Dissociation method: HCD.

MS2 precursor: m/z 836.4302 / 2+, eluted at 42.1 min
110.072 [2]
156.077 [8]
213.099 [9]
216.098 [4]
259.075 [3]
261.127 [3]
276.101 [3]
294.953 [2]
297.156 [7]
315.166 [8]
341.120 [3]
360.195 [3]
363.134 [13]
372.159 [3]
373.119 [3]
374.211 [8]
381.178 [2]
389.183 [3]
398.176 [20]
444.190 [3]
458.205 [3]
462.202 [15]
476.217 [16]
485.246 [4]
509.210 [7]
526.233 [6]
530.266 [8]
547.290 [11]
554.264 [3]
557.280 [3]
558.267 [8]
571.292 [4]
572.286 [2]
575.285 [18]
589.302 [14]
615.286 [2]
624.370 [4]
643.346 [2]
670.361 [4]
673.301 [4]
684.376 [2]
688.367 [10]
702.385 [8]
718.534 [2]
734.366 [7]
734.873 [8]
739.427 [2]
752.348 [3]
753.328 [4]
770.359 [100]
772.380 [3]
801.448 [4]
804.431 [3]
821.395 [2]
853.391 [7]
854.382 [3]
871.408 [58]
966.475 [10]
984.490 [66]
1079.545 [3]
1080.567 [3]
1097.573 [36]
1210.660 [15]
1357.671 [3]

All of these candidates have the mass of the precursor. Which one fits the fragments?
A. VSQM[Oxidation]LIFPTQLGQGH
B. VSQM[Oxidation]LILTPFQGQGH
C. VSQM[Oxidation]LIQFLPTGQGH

Select B (VSQM[Oxidation]LILTPFQGQGH). Match counts for b and y ions: 11 for A, 16 for B and 11 for C.

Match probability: 0.99
Identified fragments:
  110.072 imm H
  156.077 y1
  213.099 y2
  216.098 SQ internal
  261.127 M[Oxidation]L internal
  276.101 QM[Oxidation] internal
  297.156 b3-H2O
  315.166 b3
  363.134 SQM[Oxidation] internal
  374.211 M[Oxidation]LI internal
  389.183 QM[Oxidation]L internal
  398.176 y4
  444.190 b4-H2O
  462.202 b4
  476.217 SQM[Oxidation]L internal
  509.210 y5-NH3
  526.233 y5
  547.290 a5
  557.280 b5-H2O
  558.267 b5-NH3
  575.285 b5
  615.286 PFQGQG internal
  624.370 b6-CH4SO
  670.361 b6-H2O
  673.301 y6
  688.367 b6
  734.366 y13-H2O++
  734.873 y13-NH3++
  753.328 y7-NH3
  770.359 y7
  801.448 b7
  804.431 prec-CH4SO++
  853.391 y8-H2O
  854.382 y8-NH3
  871.408 y8
  966.475 y9-H2O
  984.490 y9
  1079.545 y10-H2O
  1097.573 y10
  1210.660 y11
  1357.671 y12